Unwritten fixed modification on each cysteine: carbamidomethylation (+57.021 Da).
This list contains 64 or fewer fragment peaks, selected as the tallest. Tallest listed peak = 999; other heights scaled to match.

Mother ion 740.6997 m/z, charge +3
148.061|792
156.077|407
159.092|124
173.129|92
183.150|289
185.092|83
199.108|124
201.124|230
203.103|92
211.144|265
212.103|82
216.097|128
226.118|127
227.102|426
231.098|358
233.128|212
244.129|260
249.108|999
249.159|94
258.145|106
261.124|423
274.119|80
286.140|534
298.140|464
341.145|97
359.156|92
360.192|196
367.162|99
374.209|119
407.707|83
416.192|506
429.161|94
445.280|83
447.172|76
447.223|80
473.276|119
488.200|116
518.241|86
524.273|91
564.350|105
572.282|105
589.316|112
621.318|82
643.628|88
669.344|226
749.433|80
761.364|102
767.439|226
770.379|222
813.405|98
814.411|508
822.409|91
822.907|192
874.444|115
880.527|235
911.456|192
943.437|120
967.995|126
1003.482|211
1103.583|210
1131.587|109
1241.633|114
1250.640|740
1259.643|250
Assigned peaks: y1 148.06 | y2 249.11 | b2 211.14 | b3 374.21 | b4 473.28 | b7 874.44 | b8 1003.48 | b9 1131.59 | b10 1259.64 | b14++ 822.41 | y2-H2O 231.10 | y3-H2O 359.16 | y4-NH3 447.17 | y9-H2O 943.44 | b10-H2O 1241.63 | b10-H2O++ 621.32 | b13-NH3++ 770.38 | b14-H2O++ 813.41 | a2 183.15 | a4 445.28 | a9 1103.58 | int PEA 298.14 | int PYV 360.19 | int PYVS 447.22 | int WQEK 572.28 | int PYVSWQ 761.36 | imm(W) 159.09
Putative peptide: LPYVSWQEKQPEASISQTE
Confidence: 0.99
Competing matches: none close
Elemental formula: C99H150N24O34; Monoisotopic mass: 2219.0746 Da; Intensity explained: 44%; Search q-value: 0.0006; Source protein: Protein mono-ADP-ribosyltransferase PARP4 (Parp4, E9PYK3); Measured neutral mass: 2219.077 Da; Stretches of unproven order: L1-P2, S5-Q7, P11-S14, I15-Q17

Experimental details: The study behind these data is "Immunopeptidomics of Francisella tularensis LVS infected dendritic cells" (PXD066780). Digestion protocol: none (no protease). Spectra from Q Exactive.